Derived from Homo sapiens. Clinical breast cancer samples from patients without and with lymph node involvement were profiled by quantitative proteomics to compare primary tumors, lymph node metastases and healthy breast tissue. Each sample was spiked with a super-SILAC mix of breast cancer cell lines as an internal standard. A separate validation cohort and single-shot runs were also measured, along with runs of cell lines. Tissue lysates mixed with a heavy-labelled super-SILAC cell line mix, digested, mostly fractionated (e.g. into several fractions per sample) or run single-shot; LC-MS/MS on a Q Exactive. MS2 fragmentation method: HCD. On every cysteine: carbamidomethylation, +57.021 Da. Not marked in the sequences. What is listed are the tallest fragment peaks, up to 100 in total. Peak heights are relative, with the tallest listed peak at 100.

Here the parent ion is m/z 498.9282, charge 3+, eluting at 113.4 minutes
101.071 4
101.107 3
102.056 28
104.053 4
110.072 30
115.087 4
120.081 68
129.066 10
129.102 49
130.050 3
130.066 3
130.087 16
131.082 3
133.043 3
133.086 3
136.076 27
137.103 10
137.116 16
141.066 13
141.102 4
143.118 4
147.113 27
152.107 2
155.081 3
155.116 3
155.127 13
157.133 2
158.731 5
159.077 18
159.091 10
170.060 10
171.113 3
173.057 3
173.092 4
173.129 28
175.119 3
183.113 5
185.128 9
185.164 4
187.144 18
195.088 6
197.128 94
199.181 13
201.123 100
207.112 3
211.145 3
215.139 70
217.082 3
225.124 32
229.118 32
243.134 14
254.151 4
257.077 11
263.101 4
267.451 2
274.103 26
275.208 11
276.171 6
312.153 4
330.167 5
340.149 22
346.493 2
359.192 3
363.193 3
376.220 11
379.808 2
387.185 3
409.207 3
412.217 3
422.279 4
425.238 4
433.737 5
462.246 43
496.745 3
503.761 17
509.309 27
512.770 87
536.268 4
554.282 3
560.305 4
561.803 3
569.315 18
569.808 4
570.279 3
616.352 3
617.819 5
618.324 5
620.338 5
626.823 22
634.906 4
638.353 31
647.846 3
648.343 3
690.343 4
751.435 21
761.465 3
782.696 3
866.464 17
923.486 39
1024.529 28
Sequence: ELDLTGDLESFKK
Posterior probability: 0.99
Alternative assignments: nothing close
Modifications: none
Monoisotopic mass: 1493.7613 Da
Mass error: +1.0 ppm
Matched intensity: 67%
Cleavages seen: 11 of 12
Source protein: Rho GDP-dissociation inhibitor 1 (ARHGDIA, P52565)
Precursor neutral mass: 1493.763 Da
Annotated peaks: 101.107 = immonium K; 102.056 = a1; 120.081 = immonium F; 129.102 = y1-H2O; 130.087 = y1-NH3; 131.082 = int(TG-CO); 141.066 = int(TG-H2O); 147.113 = y1; 159.077 = int(TG); 173.057 = int(GD); 201.123 = int(LD-CO); 215.139 = a2; 217.082 = int(ES); 225.124 = b2-H2O; 229.118 = int(LD); 243.134 = b2; 274.103 = int(TGD); 275.208 = y2; 276.171 = int(FK); 330.167 = a3; 340.149 = b3-H2O; 376.220 = y6(2+); 422.279 = y3; 433.737 = y7(2+); 462.246 = y8(2+); 503.761 = y9-H2O(2+); 509.309 = y4; 512.770 = y9(2+); 554.282 = b5-H2O; 560.305 = y10-H2O(2+); 569.315 = y10(2+); 617.819 = y11-H2O(2+); 618.324 = y11-H2O(2+) 13C; 620.338 = y5-H2O; 626.823 = y11(2+); 638.353 = y5; 751.435 = y6; 866.464 = y7; 923.486 = y8; 1024.529 = y9